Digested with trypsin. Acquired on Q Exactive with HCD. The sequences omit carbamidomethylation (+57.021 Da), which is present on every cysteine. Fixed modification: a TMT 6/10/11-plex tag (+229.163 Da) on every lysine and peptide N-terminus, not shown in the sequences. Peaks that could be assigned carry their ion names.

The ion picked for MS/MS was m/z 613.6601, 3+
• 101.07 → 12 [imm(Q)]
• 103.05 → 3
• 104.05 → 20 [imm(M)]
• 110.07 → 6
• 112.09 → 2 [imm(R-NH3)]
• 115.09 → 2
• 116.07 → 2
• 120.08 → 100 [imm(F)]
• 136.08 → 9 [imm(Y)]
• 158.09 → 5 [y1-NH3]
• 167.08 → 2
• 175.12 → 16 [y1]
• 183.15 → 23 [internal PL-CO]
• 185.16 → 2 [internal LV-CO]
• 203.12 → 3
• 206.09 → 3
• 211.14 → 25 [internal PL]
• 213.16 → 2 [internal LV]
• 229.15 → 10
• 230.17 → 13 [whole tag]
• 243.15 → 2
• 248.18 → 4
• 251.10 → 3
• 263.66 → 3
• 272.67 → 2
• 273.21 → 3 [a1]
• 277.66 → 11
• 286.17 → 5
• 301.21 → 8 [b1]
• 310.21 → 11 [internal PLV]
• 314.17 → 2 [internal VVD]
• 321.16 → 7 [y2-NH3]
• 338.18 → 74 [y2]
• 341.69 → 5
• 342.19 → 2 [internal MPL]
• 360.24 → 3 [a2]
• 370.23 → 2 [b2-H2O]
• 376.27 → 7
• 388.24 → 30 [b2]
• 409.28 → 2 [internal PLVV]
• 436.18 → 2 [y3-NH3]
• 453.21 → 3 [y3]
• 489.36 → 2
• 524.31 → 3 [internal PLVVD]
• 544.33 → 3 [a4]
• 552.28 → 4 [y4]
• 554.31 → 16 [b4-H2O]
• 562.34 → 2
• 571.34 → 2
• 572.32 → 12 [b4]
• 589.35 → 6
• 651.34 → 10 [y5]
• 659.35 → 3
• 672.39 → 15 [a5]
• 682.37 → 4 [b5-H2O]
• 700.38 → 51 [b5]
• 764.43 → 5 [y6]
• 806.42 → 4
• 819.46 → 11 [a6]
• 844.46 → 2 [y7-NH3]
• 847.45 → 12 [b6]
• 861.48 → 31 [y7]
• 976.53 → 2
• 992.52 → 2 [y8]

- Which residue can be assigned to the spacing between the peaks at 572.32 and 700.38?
  The observed gap, 128.06, agrees with the residue mass of glutamine (Q), 128.06.

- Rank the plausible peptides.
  {"ASPSQFMPLVVDYR": "high"}